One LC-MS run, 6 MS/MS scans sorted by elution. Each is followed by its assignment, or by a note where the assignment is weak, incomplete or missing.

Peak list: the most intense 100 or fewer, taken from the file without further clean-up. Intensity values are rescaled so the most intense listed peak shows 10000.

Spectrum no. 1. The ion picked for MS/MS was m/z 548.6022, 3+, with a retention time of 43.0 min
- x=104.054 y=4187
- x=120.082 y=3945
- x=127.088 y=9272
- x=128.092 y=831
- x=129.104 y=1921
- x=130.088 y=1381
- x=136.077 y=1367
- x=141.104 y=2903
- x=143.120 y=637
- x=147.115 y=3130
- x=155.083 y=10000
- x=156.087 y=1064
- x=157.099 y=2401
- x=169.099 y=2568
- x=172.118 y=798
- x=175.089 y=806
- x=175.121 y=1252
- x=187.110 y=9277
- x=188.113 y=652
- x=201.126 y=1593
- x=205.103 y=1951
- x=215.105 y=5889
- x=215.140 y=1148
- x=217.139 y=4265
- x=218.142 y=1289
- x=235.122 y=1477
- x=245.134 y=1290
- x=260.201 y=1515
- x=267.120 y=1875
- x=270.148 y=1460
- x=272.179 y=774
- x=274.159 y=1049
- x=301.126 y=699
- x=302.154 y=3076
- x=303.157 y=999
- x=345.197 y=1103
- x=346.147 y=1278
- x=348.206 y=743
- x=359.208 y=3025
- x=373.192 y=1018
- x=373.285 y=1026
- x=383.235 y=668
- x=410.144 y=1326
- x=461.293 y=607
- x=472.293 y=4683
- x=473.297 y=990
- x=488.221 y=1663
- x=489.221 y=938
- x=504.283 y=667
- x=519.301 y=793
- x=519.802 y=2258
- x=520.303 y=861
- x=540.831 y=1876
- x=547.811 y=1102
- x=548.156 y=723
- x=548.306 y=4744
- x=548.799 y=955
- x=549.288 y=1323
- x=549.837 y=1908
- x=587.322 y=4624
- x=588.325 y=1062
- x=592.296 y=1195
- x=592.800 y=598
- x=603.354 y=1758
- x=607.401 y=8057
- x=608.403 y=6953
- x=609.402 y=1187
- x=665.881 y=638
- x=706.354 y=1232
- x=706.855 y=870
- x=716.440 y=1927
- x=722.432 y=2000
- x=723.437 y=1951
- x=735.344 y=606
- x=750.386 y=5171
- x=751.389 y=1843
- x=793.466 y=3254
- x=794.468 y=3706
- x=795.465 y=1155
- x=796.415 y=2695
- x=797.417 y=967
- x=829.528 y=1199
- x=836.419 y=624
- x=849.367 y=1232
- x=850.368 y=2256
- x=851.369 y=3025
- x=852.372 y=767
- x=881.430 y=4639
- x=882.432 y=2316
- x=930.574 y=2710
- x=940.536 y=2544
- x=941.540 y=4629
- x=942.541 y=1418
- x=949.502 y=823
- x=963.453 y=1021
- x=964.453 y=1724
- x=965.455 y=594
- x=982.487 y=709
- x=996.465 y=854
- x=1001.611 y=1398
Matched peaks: imm. M = 104.054 | y1-H2O = 129.104 | y1-NH3 = 130.088 | imm. Y = 136.077 | y1 = 147.115 | a2 = 205.103 | y10++ = 592.296 | y10++ iso1 = 592.800 | y12++ = 706.354 | y12++ iso1 = 706.855
Top hit: TMDIGGDKNLSYW(+15.99)K
Reliability: about even, 40%
Lower-ranked matches: anything else [about even, 60%]
Neutral mass: 1642.785 Da

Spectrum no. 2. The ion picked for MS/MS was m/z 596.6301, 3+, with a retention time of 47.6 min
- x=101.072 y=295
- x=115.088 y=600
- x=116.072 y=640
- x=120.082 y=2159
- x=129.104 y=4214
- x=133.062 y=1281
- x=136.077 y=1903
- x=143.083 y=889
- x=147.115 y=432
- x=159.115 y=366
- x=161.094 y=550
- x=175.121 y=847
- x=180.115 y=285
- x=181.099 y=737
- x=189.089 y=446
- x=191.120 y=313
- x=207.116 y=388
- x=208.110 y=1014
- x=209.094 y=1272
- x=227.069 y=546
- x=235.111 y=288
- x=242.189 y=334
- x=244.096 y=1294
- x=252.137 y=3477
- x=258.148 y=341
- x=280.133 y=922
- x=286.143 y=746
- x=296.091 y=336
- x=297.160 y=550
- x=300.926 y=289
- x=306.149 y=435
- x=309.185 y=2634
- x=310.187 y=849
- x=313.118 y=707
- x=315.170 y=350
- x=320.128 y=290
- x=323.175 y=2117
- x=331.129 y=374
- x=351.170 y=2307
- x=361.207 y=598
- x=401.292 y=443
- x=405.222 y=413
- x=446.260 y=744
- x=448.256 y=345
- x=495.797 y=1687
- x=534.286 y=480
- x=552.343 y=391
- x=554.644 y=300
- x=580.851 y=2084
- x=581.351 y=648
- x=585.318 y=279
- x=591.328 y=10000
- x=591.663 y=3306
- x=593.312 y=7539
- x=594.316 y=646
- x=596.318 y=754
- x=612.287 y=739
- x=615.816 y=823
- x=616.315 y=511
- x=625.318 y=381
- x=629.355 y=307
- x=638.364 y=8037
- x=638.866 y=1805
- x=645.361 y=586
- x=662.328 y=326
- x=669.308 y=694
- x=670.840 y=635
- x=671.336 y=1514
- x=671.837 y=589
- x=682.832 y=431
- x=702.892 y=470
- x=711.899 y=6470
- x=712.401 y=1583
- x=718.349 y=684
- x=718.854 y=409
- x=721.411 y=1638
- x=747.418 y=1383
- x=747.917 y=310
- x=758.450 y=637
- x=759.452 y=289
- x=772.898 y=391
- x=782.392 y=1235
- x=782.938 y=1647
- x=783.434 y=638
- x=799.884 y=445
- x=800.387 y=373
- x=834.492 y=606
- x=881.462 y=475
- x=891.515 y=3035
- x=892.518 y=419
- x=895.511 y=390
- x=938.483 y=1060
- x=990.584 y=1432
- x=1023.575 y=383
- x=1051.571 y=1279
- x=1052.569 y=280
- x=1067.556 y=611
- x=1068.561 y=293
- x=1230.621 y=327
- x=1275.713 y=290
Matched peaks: imm. Q = 101.072 | imm. Y = 136.077 | y1 = 175.121 | b2-NH3 = 227.069 | b2 = 244.096 | b3-H2O = 313.118 | b3 = 331.129 | y3 = 401.292 | y7++ = 448.256 | y9++ = 534.286 | y10++ = 615.816 | y10++ iso1 = 616.315 | y5 = 645.361 | y11-H2O++ = 670.840 | y11-NH3++ = 671.336 | y11-NH3++ iso1 = 671.837 | y6 = 758.450 | y6 iso1 = 759.452 | y13++ = 772.898 | y7 = 895.511 | y9 = 1067.556 | y9 iso1 = 1068.561 | y10 = 1230.621
Top hit: DQSVQYGN(+0.98)HIEDLIR
Reliability: highly likely, 90%
Lower-ranked matches: -
Mass error: +11.1 ppm | Neutral mass: 1786.868 Da

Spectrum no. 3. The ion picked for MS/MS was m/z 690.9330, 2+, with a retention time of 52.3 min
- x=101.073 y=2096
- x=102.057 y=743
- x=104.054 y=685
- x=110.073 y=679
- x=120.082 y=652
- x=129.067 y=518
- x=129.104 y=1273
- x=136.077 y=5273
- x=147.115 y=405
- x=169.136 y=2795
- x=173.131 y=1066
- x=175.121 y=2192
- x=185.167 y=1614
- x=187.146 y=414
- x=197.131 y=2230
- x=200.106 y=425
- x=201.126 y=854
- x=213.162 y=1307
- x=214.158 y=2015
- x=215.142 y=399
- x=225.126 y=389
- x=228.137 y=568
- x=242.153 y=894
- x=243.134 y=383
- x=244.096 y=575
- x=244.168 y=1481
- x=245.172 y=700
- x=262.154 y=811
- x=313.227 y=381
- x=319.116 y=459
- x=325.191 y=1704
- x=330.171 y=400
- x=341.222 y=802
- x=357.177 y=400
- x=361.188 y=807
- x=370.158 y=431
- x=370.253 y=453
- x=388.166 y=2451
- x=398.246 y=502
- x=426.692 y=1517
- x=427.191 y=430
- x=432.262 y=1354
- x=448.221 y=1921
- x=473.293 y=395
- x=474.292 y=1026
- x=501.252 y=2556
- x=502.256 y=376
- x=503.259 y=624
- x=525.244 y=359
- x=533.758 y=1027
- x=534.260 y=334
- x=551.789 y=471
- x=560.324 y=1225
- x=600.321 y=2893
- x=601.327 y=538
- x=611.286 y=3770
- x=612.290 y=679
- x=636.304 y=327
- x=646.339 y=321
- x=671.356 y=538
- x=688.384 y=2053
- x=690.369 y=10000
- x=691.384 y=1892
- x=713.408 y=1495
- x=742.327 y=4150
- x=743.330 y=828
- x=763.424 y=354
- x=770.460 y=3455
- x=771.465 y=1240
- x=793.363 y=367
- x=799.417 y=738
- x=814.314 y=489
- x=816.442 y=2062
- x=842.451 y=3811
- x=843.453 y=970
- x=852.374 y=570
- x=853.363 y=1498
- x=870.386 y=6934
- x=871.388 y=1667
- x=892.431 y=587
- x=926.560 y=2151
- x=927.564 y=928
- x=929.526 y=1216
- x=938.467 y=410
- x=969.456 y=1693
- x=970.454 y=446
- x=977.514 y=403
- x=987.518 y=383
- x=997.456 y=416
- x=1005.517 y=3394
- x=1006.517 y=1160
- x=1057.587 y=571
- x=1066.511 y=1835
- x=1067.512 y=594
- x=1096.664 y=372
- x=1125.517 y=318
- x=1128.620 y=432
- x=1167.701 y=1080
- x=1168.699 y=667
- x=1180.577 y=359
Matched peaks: imm. Q = 101.073 | y1 = 175.121 | a2 = 185.167 | b2 = 213.162 | a4 = 313.227 | b4 = 341.222 | y4 = 432.262 | y7 = 770.460 | y7 iso1 = 771.465 | y9 = 926.560 | y9 iso1 = 927.564 | y11 = 1096.664 | y12 = 1167.701 | y12 iso1 = 1168.699
Top hit: IVAGIGVPQISAVR at M+1
Reliability: highly likely, 90%
Lower-ranked matches: -
Species: Leuconostoc gelidum | Neutral mass: 1379.851 Da (M+1 peak)

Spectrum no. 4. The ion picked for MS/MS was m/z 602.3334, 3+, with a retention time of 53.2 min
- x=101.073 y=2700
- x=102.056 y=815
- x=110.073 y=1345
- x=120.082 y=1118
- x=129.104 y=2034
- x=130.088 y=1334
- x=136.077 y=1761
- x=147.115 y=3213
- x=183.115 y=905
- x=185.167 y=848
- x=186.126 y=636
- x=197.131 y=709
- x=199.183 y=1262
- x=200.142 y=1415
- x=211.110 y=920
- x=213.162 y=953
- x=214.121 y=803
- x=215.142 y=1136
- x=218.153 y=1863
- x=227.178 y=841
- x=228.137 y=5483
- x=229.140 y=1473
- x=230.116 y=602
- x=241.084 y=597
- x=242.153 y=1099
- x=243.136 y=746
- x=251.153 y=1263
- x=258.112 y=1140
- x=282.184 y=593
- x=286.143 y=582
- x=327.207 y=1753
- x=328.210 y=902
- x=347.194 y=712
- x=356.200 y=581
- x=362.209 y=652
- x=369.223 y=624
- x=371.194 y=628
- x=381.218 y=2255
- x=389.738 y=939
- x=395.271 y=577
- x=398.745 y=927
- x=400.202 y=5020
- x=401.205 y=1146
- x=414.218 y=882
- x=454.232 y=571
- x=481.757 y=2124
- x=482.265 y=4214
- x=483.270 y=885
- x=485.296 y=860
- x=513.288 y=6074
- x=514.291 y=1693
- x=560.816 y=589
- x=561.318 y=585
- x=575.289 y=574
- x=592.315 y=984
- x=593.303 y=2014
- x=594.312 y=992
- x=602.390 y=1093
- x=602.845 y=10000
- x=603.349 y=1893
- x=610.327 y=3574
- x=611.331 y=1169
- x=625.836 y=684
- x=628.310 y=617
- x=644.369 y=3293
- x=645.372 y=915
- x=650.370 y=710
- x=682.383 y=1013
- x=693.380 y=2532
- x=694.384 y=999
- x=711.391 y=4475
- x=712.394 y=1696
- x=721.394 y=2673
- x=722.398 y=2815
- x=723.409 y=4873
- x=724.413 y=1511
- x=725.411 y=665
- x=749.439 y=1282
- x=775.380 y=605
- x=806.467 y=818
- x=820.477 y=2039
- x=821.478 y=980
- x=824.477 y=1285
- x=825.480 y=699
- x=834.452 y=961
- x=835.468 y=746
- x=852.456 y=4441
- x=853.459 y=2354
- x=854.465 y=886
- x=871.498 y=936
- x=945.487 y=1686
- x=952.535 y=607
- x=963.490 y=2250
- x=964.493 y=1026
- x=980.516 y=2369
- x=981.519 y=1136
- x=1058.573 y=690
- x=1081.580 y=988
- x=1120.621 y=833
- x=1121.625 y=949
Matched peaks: imm. Q = 101.073 | imm. E = 102.056 | imm. H = 110.073 | y1-H2O = 129.104 | y1-NH3 = 130.088 | imm. Y = 136.077 | y1 = 147.115 | int(TI-H2O) = 197.131 | y2-H2O = 200.142 | int(TI) = 215.142 | y2 = 218.153 | int(QT) = 230.116 | int(IQ) = 242.153 | int(EI) = 243.136 | int(HL) = 251.153 | int(QE) = 258.112 | b6-H2O++ = 347.194 | b6++ = 356.200 | y6++ = 362.209 | int(IQE) = 371.194 | y3 = 381.218 | b3 = 400.202 | b3 iso1 = 401.205 | int(YHL) = 414.218 | y8-H2O++ = 481.757 | y4 = 482.265 | y4 iso1 = 483.270 | a4 = 485.296 | b4 = 513.288 | b4 iso1 = 514.291 | y5-H2O = 592.315 | y5-NH3 = 593.303 | y5-NH3 iso1 = 594.312 | y5 = 610.327 | y5 iso1 = 611.331 | int(PTIQEI) = 682.383 | b6-H2O = 693.380 | b6-H2O iso1 = 694.384 | b6 = 711.391 | b6 iso1 = 712.394 | y6 = 723.409 | y6 iso1 = 724.413 | y6 iso2 = 725.411 | b7-H2O = 806.467 | b7 = 824.477 | b7 iso1 = 825.480 | y7-H2O = 834.452 | y7 = 852.456 | y7 iso1 = 853.459 | y7 iso2 = 854.465 | b8 = 952.535 | y8-NH3 = 963.490 | y8-NH3 iso1 = 964.493 | y8 = 980.516 | y8 iso1 = 981.519 | b9 = 1081.580
Top hit: VYHLPTIQEIQTYAK at M+1
Reliability: almost certain, 99%
Lower-ranked matches: -
Species: Leuconostoc gelidum | Neutral mass: 1803.978 Da (M+1 peak)

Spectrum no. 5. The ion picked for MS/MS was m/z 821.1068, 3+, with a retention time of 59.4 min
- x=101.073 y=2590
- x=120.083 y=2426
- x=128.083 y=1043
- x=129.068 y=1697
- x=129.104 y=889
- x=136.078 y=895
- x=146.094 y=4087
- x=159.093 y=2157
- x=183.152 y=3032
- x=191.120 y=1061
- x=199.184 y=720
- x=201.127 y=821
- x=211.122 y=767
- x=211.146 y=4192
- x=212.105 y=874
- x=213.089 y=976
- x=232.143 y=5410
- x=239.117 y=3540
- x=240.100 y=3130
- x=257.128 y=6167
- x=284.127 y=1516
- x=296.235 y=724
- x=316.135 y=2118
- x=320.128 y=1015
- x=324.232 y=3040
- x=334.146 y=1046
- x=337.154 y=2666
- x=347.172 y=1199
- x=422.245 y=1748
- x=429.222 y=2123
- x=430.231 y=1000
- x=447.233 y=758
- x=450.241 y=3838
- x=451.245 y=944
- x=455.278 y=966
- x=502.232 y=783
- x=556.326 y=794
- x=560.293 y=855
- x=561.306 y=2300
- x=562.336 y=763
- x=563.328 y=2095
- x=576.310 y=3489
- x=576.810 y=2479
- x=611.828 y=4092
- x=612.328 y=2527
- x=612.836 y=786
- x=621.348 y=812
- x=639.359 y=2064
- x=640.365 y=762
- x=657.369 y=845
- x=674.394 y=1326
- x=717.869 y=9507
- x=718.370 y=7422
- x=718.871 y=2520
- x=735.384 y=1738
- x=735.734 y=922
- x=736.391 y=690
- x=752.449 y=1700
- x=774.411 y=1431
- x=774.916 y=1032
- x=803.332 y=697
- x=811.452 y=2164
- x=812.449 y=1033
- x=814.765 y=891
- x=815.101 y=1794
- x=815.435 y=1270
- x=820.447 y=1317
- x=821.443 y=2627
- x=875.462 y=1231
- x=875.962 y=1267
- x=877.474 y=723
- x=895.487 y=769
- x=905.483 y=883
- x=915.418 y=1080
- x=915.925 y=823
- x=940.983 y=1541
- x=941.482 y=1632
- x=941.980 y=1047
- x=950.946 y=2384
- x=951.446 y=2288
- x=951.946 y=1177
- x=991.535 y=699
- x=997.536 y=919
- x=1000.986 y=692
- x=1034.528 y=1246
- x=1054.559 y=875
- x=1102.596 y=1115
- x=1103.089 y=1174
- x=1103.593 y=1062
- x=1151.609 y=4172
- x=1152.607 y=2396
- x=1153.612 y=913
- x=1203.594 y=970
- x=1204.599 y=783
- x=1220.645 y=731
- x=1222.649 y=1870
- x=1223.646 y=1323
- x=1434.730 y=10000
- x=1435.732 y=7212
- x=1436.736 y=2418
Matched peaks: a1 = 101.073 | imm. W = 159.093 | int(PL-CO) = 183.152 | int(PL) = 211.146 | int(PD) = 213.089 | y2 = 232.143 | b2-H2O = 239.117 | b2-NH3 = 240.100 | b2 = 257.128 | int(PDA) = 284.127 | int(MTT-H2O) = 316.135 | int(PLI) = 324.232 | int(MTT) = 334.146 | b3-NH3 = 337.154 | y3 = 347.172 | int(IMTT) = 447.233 | b4-NH3 = 450.241 | b4-NH3 iso1 = 451.245 | int(PLIM) = 455.278 | int(PLIMT) = 556.326 | y5 = 561.306 | b5-H2O = 562.336 | b5-NH3 = 563.328 | y10++ = 576.310 | y10++ iso1 = 576.810 | y11++ = 611.828 | y11++ iso1 = 612.328 | y11++ iso2 = 612.836 | y6-NH3 = 657.369 | y6 = 674.394 | y13++ = 717.869 | y13++ iso1 = 718.370 | y13++ iso2 = 718.871 | y14++ = 774.411 | y14++ iso1 = 774.916 | y7 = 811.452 | y7 iso1 = 812.449 | precursor-H2O+++ = 814.765 | precursor-NH3+++ = 815.101 | precursor-NH3+++ iso1 = 815.435 | y16++ = 875.462 | y16++ iso1 = 875.962 | b8-H2O = 895.487 | y17++ = 940.983 | y17++ iso1 = 941.482 | y17++ iso2 = 941.980 | y8 = 997.536 | y9 = 1054.559 | y20++ = 1102.596 | y20++ iso1 = 1103.089 | y20++ iso2 = 1103.593 | y10 = 1151.609 | y10 iso1 = 1152.607 | y10 iso2 = 1153.612 | b11-H2O = 1220.645 | y11 = 1222.649 | y11 iso1 = 1223.646 | y13 = 1434.730 | y13 iso1 = 1435.732 | y13 iso2 = 1436.736
Top hit: QQPLIMTTIPDAPGWHITLDGR at M+1
Reliability: almost certain, 99%
Lower-ranked matches: -
Species: Leuconostoc gelidum | Neutral mass: 2460.299 Da (M+1 peak)

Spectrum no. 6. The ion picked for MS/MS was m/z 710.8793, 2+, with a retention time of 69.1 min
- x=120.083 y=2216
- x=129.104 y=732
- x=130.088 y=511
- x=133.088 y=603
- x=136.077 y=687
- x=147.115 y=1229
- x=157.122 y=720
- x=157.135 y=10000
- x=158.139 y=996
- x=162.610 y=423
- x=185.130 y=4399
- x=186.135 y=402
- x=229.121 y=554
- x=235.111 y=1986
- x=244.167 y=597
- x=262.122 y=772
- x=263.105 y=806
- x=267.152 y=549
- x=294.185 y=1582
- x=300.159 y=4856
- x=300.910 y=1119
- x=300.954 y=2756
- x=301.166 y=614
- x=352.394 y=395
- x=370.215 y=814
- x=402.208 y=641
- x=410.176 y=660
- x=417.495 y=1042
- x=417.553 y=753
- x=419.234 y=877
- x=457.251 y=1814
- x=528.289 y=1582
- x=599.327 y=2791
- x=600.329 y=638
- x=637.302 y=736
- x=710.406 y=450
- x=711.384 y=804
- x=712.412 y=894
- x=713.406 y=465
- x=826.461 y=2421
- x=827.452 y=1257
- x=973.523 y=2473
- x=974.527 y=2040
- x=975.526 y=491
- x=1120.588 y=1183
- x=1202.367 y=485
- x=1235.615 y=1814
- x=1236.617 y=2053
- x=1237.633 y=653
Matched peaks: imm. F = 120.083 | y1-H2O = 129.104 | y1-NH3 = 130.088 | imm. Y = 136.077 | y1 = 147.115 | a2 = 157.135 | a2 iso1 = 158.139 | b2 = 185.130 | b2 iso1 = 186.135 | int(LD) = 229.121 | int(AY) = 235.111 | int(FN) = 262.122 | int(DF) = 263.105 | y2 = 294.185 | b3 = 300.159 | int(NIAA) = 370.215 | int(DFF) = 410.176 | int(IAAY) = 419.234 | y3 = 457.251 | y4 = 528.289 | y5 = 599.327 | y5 iso1 = 600.329 | y7 = 826.461 | y8 = 973.523 | y8 iso1 = 974.527 | y8 iso2 = 975.526 | y9 = 1120.588 | y10 = 1235.615 | y10 iso1 = 1236.617
Top hit: ALDFFNIAAYFK at M+1
Reliability: almost certain, 99%
Lower-ranked matches: -
Species: Leuconostoc gelidum | Neutral mass: 1419.744 Da (M+1 peak)

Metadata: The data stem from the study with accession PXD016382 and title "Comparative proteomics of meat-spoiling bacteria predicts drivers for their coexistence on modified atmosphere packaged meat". Recorded for this sample: material: bacterial cells; medium: meat simulation medium; time: exponential growth phase. Proteins were subjected to digestion with trypsin. Acquisition: HCD on Q Exactive HF-X.